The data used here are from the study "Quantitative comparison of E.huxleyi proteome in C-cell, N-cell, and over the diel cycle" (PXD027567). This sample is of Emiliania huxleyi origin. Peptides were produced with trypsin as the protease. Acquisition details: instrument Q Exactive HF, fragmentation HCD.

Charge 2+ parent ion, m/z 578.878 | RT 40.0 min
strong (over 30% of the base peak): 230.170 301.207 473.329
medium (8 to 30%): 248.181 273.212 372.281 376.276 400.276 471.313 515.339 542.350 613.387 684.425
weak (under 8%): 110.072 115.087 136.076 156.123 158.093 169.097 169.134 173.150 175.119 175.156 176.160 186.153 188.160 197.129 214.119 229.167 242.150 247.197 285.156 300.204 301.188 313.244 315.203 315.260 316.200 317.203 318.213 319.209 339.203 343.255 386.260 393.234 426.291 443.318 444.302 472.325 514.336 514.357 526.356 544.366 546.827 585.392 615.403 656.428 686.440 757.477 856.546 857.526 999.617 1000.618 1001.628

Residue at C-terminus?
K (lysine).

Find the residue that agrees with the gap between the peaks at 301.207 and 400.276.
The observed gap, 99.069, agrees with the residue mass of valine (V), 99.068.

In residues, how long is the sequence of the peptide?
Peptide length = 8 residues.

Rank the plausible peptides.
(tmt)-AVAAAAPK(tmt) [very high]

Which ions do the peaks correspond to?
whole tag 230.170; y2+ 473.329; b1+ 301.207; b2+ 400.276; a1+ 273.212; b5+ 613.387; y1+ 376.276; b3+ 471.313; b4+ 542.350; b6+ 684.425; a2+ 372.281; y3+ 544.366; y4+ 615.403; y5+ 686.440; y6+ 757.477; a3+ 443.318; internal AAA 214.119; a5+ 585.392; internal AP 169.097; y7+ 856.546; a4+ 514.357; internal AAAA 285.156; y3-H2O+ 526.356; internal VAA 242.150; a6+ 656.428